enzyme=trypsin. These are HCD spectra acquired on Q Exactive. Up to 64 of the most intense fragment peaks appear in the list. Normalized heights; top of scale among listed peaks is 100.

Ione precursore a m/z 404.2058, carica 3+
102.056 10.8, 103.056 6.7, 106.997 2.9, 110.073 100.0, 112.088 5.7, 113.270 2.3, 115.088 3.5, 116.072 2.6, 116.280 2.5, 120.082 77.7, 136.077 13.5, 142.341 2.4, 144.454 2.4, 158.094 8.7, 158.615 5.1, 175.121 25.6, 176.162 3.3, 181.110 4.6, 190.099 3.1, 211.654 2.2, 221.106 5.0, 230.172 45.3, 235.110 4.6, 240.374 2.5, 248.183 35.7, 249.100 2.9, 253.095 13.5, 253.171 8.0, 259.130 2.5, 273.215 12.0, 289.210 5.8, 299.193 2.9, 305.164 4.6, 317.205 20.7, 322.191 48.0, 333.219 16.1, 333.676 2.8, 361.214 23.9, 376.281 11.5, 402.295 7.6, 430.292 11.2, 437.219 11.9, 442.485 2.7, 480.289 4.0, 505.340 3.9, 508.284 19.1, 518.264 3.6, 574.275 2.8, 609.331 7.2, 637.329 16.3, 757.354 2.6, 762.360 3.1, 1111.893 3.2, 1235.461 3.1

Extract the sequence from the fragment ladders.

Precursor at m/z 404.2058 and 3+, hence neutral mass 1209.596 Da.

y series, read from the C-terminus, starting from water plus a proton (19.018):
y1 175.121: +156.103 = R
y2 322.191: +147.070 = F
y3 437.219: +115.028 = D
y4 574.275: +137.056 = H
The last y ion falls 636.33 short of MH+, which corresponds to a gap that this step does not resolve

b fragments, read from the N-terminus, starting with one proton (1.007):
b1 361.214: +360.207 = M with the terminal +229.16
b2 508.284: +147.070 = F
b3 637.329: +129.045 = E

The peptide in the match is (tmt)-MFEHDFR, at 1209.580 Da by calculation.

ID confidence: 99%
What each peak is: H immonium at 110.073 | F immonium at 120.082 | y2 at 322.191 | intact tag at 230.172 | y1 at 175.121 | b1 at 361.214 | b2 at 508.284 | b3 at 637.329 | a1 at 333.219 | int HD at 253.095 | y3 at 437.219 | E immonium at 102.056 | y1-NH3 at 158.094 | a3 at 609.331 | R-NH3 immonium at 112.088 | y2-NH3 at 305.164 | a2 at 480.289 | y4 at 574.275